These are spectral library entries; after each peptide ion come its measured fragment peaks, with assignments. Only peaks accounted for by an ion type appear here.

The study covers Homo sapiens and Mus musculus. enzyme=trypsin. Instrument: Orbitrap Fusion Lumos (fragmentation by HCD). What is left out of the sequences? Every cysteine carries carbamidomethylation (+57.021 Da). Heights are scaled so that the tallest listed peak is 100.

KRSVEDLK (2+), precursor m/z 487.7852
(147.113,20%) [y1]
(242.186,4%) [y2-H2O]
(260.197,57%) [y2]
(358.191,5%) [b6 2+]
(375.224,4%) [y3]
(414.733,3%) [b7 2+]
(478.779,5%) [p-H2O 2+]
(479.274,4%) [p-NH3 2+]
(600.346,7%) [b5]
(698.348,6%) [b6-NH3]
(715.373,100%) [b6]
(800.461,3%) [a7]
(828.457,19%) [b7]
(846.467,5%) [y7]
Match probability: 0.95